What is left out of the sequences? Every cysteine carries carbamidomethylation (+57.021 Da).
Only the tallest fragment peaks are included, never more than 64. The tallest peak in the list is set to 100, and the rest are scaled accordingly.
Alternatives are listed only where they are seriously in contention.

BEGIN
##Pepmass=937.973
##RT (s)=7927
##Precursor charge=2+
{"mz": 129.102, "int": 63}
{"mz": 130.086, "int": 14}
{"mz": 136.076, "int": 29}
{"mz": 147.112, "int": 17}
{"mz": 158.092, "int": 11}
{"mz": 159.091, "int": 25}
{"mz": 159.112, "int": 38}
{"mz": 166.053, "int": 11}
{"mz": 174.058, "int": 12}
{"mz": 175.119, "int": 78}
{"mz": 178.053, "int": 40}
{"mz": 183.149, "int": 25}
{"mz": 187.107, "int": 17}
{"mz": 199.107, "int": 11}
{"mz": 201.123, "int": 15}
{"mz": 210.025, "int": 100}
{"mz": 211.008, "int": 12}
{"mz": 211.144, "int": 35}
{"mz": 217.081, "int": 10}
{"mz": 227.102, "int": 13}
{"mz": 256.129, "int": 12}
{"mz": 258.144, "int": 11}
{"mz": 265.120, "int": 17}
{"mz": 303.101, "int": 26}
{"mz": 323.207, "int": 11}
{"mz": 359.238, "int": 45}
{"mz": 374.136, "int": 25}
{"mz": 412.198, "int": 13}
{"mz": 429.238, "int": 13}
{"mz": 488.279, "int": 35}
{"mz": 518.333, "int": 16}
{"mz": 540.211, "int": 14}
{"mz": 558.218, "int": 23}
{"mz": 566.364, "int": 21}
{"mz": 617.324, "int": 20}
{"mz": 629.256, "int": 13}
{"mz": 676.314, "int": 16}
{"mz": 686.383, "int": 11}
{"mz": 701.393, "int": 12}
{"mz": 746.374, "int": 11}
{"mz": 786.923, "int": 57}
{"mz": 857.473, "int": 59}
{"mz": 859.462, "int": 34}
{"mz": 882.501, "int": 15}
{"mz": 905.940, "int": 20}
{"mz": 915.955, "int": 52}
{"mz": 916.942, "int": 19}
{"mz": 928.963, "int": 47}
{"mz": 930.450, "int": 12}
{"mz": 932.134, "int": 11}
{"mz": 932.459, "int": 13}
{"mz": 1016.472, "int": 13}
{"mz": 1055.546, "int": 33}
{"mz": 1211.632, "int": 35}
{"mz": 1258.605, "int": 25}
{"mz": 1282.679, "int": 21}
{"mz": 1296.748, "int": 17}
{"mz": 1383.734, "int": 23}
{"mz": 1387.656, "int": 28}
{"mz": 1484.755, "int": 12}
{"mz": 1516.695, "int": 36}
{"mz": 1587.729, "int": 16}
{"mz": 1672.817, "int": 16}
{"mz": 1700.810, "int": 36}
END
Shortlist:
#1 [Acetyl]-MEATTAGVGRLEEEALR: 90%
Modifications: acetylation on the N-terminus
Calculated monoisotopic mass: 1873.9204 Da
Matched intensity: 46%
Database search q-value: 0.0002
Source protein: Coiled-coil domain-containing protein 12 (CCDC12, Q8WUD4)
Protein positions: 1-17
Species: Homo sapiens
Order not shown by the fragments: T4-R10
Assignments:
mz,ion
175.119,y1
359.238,y3
488.279,y4
617.324,y5
746.374,y6
859.462,y7
786.923,y15++
174.058,b1
303.101,b2
374.136,b3
1016.472,b10
1258.605,b12
1387.656,b13
1516.695,b14
1587.729,b15
1700.810,b16
158.092,y1-NH3
1055.546,y9-NH3
1211.632,y11-NH3
1282.679,y12-NH3
1383.734,y13-NH3
1484.755,y14-NH3
558.218,b5-H2O
629.256,b6-H2O
1672.817,a16
928.963,p-H2O++

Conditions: Organisms in this study: Homo sapiens and Mus musculus. enzyme=trypsin. These spectra were measured on Q Exactive.